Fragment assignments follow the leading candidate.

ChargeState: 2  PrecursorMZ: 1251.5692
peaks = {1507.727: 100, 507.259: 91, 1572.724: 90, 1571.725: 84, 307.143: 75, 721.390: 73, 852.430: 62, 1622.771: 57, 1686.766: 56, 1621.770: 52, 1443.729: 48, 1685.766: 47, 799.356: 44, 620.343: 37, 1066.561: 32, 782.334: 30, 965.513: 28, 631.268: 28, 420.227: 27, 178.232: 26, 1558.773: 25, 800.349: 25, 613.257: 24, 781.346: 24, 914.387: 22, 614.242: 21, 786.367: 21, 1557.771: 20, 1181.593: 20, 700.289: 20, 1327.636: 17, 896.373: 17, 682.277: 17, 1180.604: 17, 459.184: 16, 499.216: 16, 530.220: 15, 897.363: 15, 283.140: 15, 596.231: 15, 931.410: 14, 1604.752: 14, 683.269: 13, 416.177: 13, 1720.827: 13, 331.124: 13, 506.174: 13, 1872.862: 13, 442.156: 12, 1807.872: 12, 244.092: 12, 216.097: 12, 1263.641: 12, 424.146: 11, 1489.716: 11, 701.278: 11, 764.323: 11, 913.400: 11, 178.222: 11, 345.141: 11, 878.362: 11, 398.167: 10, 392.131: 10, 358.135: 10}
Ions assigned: {"NT internal": 216.097, "QD internal": 244.092, "b3-H2O+": 283.140, "y2+": 307.143, "DNT internal": 331.124, "TQD internal": 345.141, "QDN internal": 358.135, "PM(ox)M(ox) internal": 392.131, "b4-H2O+": 398.167, "b4+": 416.177, "y3+": 420.227, "TQDN internal": 459.184, "NPM(ox)M(ox) internal": 506.174, "y4+": 507.259, "b5+": 530.220, "b6-H2O+": 613.257, "b6-NH3+": 614.242, "y5+": 620.343, "b6+": 631.268, "b7-H2O+": 700.289, "b7-NH3+": 701.278, "y6+": 721.390, "y13++": 786.367, "b8-H2O+": 799.356, "y7+": 852.430, "b9-H2O+": 913.400, "b9-NH3+": 914.387, "b9+": 931.410, "y8+": 965.513, "y9+": 1066.561, "y10+": 1180.604, "y11-CH4SO+": 1263.641, "y11+": 1327.636, "y13-CH4SO+": 1507.727, "y13+": 1571.725, "y13+ isotope": 1572.724, "y14-CH4SO+": 1621.770, "y14-CH4SO+ isotope": 1622.771, "y14+": 1685.766, "y14+ isotope": 1686.766, "y16-CH4SO+": 1807.872}
Putative peptide: ATQDNTSVNPM(ox)M(ox)NTLMTLSLC(cam)K - almost certain, 99%
Theoretical neutral mass: 2501.1270 Da
Explained intensity: 76%
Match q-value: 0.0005

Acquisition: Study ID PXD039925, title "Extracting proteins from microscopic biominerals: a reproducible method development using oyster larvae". Source organism: Magallana hongkongensis. Sample details: material: larval shell; time: larva. The enzyme used for digestion was trypsin. Precursors were fragmented using HCD; instrument: Orbitrap Fusion Lumos.